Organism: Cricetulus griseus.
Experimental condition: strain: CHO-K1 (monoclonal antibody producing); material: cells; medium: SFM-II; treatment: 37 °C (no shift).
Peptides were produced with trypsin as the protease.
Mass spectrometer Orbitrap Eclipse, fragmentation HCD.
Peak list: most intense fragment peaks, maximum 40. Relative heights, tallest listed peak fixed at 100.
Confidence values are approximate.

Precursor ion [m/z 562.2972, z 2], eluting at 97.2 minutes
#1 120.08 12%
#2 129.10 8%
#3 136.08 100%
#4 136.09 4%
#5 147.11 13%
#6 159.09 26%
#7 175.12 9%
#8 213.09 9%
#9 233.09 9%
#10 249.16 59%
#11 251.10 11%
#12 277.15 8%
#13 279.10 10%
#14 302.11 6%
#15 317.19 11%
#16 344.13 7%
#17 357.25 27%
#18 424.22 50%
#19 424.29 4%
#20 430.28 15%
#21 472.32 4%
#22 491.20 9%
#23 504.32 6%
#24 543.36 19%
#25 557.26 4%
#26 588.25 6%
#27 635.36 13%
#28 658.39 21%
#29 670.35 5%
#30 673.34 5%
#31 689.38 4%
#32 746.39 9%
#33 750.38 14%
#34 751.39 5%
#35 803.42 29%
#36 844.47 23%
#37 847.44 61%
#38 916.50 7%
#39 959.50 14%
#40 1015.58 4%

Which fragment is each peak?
{"y1": 147.11, "y3": 357.25, "y4": 504.32, "y5": 635.36, "y6": 750.38, "y7": 847.44, "y7++": 424.22, "b2": 277.15, "y1-H2O": 129.10, "a2": 249.16, "internal PD": 213.09, "internal PDM": 344.13, "internal PDMF": 491.20, "internal PDMFP": 588.25, "immonium F": 120.08, "immonium Y": 136.08}

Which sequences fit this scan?
* YLPDMFPIK 99%
Probably mixed in: YDWDLLAAR/2 at m/z 561.78, with y1 175.12, b2 279.10, y3 317.19, y5 543.36, y6 658.39, y7 844.47, y8 959.50